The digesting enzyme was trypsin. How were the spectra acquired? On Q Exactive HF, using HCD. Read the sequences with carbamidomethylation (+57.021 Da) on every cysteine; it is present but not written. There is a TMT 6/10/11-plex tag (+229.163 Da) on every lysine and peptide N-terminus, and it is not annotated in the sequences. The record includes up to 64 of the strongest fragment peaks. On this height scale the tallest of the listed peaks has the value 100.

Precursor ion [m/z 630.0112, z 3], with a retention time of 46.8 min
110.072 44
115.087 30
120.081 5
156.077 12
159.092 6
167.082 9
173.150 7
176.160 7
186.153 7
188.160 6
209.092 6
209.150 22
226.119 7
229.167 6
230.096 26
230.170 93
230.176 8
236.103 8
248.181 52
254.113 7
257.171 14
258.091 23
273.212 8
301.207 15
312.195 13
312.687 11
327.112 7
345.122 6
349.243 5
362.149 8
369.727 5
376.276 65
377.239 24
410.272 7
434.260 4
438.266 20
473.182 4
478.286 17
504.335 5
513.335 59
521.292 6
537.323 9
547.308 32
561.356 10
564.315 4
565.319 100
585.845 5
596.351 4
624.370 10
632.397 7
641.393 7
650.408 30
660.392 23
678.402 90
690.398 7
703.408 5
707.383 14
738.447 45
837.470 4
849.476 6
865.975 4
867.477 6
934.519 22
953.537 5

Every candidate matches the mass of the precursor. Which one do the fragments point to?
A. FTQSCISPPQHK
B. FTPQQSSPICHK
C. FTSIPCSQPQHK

Option C.

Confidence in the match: 0.99
Assigned peaks: imm. H = 110.072, imm. F = 120.081, internal QP = 226.119, internal PC-CO = 230.096, whole tag = 230.170, y2++ = 257.171, internal PC = 258.091, y3-NH3++ = 312.687, internal PCS-H2O = 327.112, internal PCS = 345.122, a1 = 349.243, y4++ = 369.727, y1 = 376.276, b1 = 377.239, internal PCSQ = 473.182, b2 = 478.286, y2 = 513.335, a3 = 537.323, b3-H2O = 547.308, b3 = 565.319, y3-NH3 = 624.370, y3 = 641.393, a4 = 650.408, b4-H2O = 660.392, b4 = 678.402, y4 = 738.447, y5-NH3 = 849.476, y6 = 953.537